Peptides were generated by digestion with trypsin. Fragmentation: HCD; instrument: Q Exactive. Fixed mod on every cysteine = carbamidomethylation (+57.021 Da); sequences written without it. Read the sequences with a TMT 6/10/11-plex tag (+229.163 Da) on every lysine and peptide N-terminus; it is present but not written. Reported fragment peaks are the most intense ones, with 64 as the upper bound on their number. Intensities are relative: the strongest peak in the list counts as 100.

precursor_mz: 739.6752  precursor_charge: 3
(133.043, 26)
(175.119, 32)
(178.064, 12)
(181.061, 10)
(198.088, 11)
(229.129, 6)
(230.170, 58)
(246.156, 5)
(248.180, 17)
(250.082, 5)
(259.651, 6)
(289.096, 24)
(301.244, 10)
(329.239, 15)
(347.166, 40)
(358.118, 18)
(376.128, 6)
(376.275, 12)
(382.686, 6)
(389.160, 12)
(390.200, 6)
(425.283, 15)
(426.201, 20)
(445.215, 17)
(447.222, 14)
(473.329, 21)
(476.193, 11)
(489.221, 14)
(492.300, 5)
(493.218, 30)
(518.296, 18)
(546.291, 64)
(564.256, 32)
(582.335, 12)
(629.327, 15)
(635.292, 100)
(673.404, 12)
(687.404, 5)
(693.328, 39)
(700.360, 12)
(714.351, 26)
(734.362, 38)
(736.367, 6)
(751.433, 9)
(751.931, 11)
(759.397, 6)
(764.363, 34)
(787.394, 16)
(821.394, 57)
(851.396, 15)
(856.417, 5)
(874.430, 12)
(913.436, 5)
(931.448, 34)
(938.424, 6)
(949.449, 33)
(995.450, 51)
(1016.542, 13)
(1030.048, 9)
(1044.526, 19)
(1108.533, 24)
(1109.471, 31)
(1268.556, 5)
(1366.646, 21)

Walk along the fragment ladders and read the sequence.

With m/z 739.6752 and charge 3+, the precursor has a neutral mass of 2216.004 Da.

From the C-terminus, the y series, with water plus one proton (19.018) as its origin:
y1 175.119: +156.101 = R
y2 246.156: +71.037 = A
y4 493.218: +247.062 = possibly C(+57.02) + S
y5 564.256: +71.038 = A
y6 635.292: +71.036 = A
y7 734.362: +99.070 = V
y8 821.394: +87.032 = S
y9 949.449: +128.055 = Q
MH+ exceeds the last y ion by 1267.56, corresponding to an unread stretch

b-ion series, N-terminus onward, starting at 1.007 (a proton):
b1 390.200: +389.193 = C(+57.02) with the terminal +229.16
b2 447.222: +57.022 = G
b3 546.291: +99.069 = V
b4 693.328: +147.037 = M(+15.99)
b5 764.363: +71.035 = A
b6 851.396: +87.033 = S
b7 938.424: +87.028 = S
b8 995.450: +57.026 = G
b9 1108.533: +113.083 = L/I
b10 1268.556: +160.023 = C(+57.02)

Partial sequence: CGVM[+15.9949]ASSGLCQSVAA<gap 247.062>AR. L = Leu or Ile.

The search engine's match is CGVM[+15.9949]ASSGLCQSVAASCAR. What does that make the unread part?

- SC[+57.0215]: calculated 247.063, observed 247.062
The whole peptide comes to 2216.001 Da, against 2216.004 measured.

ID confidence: secure
Interpreted peaks: C(cam) immonium (133.043) | y1 (175.119) | y2-NH3 (229.129) | tag ion (230.170) | y2 (246.156) | CQ internal (289.096) | CQS-H2O internal (358.118) | CQS internal (376.128) | y3-NH3 (389.160) | b1 (390.200) | b2 (447.222) | y4-NH3 (476.193) | y4 (493.218) | a3 (518.296) | b3 (546.291) | y5 (564.256) | b4-CH4SO (629.327) | y6 (635.292) | b4 (693.328) | b5-CH4SO (700.360) | y7 (734.362) | a5 (736.367) | b5 (764.363) | b6-CH4SO (787.394) | y8 (821.394) | b6 (851.396) | b7-CH4SO (874.430) | y9-H2O (931.448) | b7 (938.424) | y9 (949.449) | b8 (995.450) | b9 (1108.533) | b10 (1268.556)